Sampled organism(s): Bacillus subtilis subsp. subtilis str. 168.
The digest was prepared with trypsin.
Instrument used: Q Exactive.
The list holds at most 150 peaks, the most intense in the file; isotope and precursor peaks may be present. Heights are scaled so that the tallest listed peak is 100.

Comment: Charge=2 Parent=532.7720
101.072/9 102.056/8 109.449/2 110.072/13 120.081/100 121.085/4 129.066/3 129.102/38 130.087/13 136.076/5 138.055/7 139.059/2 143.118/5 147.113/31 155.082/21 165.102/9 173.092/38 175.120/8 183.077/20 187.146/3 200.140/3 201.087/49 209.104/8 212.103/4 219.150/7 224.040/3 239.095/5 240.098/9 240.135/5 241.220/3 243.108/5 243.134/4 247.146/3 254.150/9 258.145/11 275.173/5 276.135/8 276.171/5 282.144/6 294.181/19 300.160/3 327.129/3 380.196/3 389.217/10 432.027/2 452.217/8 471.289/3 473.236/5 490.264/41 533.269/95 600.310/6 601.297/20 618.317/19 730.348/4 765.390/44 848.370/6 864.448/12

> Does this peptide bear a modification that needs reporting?
None to report.

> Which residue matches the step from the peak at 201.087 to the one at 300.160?
gap=99.073; residue=valine (V); residue mass=99.068

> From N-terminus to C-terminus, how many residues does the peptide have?
Residue count: 9.

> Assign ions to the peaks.
y1 +K = 147.113; y2 +Q = 275.173; y3 +N = 389.217; y4 +T = 490.264; y5 +Q = 618.317; y6 +F = 765.390; y7 +V = 864.448; b2 +EA = 201.087; b3 +V = 300.160; y1-18 = 129.102; y1-17 = 130.087; y2-17 = 258.145; y4-17 = 473.236; y5-18 = 600.310; y5-17 = 601.297; b2-18 = 183.077; b3-18 = 282.144; a1 = 102.056; a2 = 173.092; internal VF-28 = 219.150; internal NQ = 243.108; internal VF = 247.146; internal FQ = 276.135; immonium Q = 101.072; immonium F = 120.081; immonium F isotope = 121.085

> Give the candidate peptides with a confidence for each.
EAVFQTNQK
Est. probability: 0.99
Alternative assignments: none found

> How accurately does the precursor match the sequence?
Compared with the calculated m/z (532.7722), the error amounts to -0.4 ppm.

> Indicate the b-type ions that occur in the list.
b2 and b3.

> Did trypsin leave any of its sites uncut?
Missed sites: 0.

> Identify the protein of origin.
Isochorismate synthase MenF (menF, P23973), residues 73 to 81.